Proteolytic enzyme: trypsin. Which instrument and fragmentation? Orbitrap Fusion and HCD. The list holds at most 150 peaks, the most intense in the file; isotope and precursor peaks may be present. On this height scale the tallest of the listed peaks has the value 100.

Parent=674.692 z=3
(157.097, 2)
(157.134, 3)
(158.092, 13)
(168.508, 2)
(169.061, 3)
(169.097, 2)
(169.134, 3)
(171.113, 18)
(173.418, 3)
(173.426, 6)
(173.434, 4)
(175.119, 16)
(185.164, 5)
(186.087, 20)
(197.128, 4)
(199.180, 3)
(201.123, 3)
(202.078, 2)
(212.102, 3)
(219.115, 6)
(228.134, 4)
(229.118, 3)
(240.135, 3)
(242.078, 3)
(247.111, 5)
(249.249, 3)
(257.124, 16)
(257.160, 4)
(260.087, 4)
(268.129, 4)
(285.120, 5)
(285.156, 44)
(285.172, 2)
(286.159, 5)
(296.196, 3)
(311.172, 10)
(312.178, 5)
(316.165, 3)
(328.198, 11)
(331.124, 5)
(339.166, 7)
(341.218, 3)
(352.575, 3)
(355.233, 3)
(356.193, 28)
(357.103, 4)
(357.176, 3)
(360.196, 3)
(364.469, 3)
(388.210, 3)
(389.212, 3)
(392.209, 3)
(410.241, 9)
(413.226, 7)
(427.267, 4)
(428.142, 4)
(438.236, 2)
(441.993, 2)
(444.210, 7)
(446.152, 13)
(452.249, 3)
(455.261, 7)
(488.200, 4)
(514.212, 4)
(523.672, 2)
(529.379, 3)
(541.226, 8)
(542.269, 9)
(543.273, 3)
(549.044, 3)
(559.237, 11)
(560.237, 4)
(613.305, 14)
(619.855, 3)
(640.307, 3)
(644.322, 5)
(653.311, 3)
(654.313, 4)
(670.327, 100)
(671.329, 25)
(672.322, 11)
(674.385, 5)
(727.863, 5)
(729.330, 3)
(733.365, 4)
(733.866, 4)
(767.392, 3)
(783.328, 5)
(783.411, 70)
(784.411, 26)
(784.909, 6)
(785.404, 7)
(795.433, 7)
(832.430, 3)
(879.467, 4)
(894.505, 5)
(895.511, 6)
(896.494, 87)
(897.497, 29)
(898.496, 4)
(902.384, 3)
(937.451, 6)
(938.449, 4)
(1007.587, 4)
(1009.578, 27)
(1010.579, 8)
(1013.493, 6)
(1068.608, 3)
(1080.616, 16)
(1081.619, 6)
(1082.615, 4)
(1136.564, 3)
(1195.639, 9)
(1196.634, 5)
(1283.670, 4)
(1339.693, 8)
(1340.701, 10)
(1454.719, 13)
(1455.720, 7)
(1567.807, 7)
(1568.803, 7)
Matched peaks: 158.092 is y1-NH3, 171.113 is b2, 175.119 is y1, 186.087 is internal AN, 201.123 is internal LD-CO, 229.118 is internal LD, 242.078 is internal DGS-H2O, 257.124 is internal ANA, 257.160 is a3, 260.087 is internal DGS, 268.129 is b3-NH3, 285.156 is b3, 286.159 is b3 M+1, 328.198 is a4, 331.124 is internal GSDA, 339.166 is b4-NH3, 355.233 is internal LLGA, 356.193 is b4, 392.209 is y7++, 413.226 is y3, 427.267 is a5, 438.236 is b5-NH3, 455.261 is b5, 542.269 is y4, 543.273 is y4 M+1, 613.305 is y5, 670.327 is y6, 671.329 is y6 M+1, 727.863 is y14++, 783.411 is y7, 784.411 is y7 M+1, 879.467 is y8-NH3, 896.494 is y8, 897.497 is y8 M+1, 898.496 is y8 M+2, 1009.578 is y9, 1010.579 is y9 M+1, 1013.493 is b11, 1080.616 is y10, 1081.619 is y10 M+1, 1082.615 is y10 M+2, 1195.639 is y11, 1196.634 is y11 M+1, 1339.693 is y13, 1340.701 is y13 M+1, 1454.719 is y14, 1455.720 is y14 M+1, 1567.807 is y15, 1568.803 is y15 M+1
Best hit: VANAVLDGSDAILLGAETHR (confident)
Modifications: none
Calculated monoisotopic mass: 2021.0542 Da
Matched intensity: 71%
Precursor neutral mass: 2021.054 Da
Cleavage: one end was not made by the enzyme